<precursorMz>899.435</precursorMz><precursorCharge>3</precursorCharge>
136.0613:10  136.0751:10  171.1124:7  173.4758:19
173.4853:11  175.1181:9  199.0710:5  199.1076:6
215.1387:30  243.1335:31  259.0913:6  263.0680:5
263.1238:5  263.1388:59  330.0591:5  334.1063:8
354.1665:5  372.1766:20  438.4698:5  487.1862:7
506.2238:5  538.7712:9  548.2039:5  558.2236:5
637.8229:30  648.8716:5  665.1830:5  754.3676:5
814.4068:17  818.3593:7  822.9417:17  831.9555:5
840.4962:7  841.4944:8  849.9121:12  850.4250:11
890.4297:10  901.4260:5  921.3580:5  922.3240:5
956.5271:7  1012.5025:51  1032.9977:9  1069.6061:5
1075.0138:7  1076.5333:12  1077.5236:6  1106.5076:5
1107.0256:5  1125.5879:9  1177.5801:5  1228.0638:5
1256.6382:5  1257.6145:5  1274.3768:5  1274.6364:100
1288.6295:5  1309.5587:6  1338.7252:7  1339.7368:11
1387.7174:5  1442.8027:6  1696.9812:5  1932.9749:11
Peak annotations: 1274.64 y11; 263.14 y2; 243.13 b2; 215.14 a2; 637.82 y11^2; 372.18 b3; 1076.53 y9; 136.08 immonium Y; 890.43 y15^2; 538.77 y9^2; 1033.00 y18^2; 334.11 internal M[Oxidation]DA; 171.11 internal AV; 818.36 b7; 259.09 internal EE; 1309.56 b11; 199.11 internal PT; 506.22 internal DNYI; 1387.72 y12; 354.17 b3-18; 1257.61 y11-17; 1177.58 y10; 1106.51 y19^2; 263.07 internal M[Oxidation]D
Leading candidate: IEELM[Oxidation]DAVDNYIPTPERDTSKPF
Conf.: very strong, 99%
Molecular formula: C118H182N28O42S
Cleavages seen: 11 of 22
Protein: Elongation factor Tu (tuf, T0D867)
Protein positions: 189-211
Species: Alicyclobacillus acidoterrestris
Neutral mass: 2695.283 Da
Order not shown by the fragments: I1-E2, D6-A7, D9-Y11, P15-K21, P22-F23

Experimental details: The sample is from Alicyclobacillus acidoterrestris. Sample details: material: cells; medium: AAM medium. Protease for the digest: trypsin. Fragmentation was carried out by HCD, with Q Exactive HF as the instrument.